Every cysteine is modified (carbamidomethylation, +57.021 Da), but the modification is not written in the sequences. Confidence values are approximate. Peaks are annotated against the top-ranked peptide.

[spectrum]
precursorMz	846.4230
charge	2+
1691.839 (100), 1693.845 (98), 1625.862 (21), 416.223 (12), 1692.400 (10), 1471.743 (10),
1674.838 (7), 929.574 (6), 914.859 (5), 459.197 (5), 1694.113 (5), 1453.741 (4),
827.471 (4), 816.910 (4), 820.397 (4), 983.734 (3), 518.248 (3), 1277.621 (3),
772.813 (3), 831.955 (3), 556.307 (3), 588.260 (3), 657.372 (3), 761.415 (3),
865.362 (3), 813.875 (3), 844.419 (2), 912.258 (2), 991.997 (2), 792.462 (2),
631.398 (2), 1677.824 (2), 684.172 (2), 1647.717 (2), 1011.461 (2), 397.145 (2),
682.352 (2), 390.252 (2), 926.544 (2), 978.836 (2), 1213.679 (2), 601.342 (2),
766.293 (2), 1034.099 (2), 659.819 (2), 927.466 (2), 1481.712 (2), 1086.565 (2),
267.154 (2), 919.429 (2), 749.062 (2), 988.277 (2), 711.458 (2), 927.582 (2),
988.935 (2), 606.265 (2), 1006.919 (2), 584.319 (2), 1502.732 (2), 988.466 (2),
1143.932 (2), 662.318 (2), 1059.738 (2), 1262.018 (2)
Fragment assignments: y4 416.22 | y7 657.37 | y9 827.47 | y10 926.54 | y11 1086.57 | y14 1471.74 | b4 459.20 | b5 606.27 | b6 766.29 | b7 865.36 | y14-18 1453.74 | b5-18 588.26
ID: GYHTFCVGLGAIPSGR (confidence 90%)
Mods: only the fixed ones | Calculated monoisotopic mass: 1690.8250 Da | Error: +3.8 ppm | Backbone bonds with an ion: 7 of 15 | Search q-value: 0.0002 | Source protein: PHD finger protein 10 (Phf10, Q9D8M7) | Stretches of unproven order: G1-Y2, H3-T4, G8-L9, G10-I12, P13-R16

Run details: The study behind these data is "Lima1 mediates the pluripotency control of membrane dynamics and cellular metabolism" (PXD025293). The sample is from Mus musculus. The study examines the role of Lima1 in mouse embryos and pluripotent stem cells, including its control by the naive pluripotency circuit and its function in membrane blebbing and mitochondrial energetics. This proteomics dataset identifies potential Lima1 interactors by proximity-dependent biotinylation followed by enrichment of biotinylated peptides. Conditions of this sample: treatment: proximity-dependent biotinylation of Lima1 interactors; extract: anti-biotin antibody enrichment of biotinylated peptides. The digestion used trypsin. Note that the instrument was timsTOF Pro. Processing: isotope clusters collapsed and converted to charge 1; other peaks left as measured.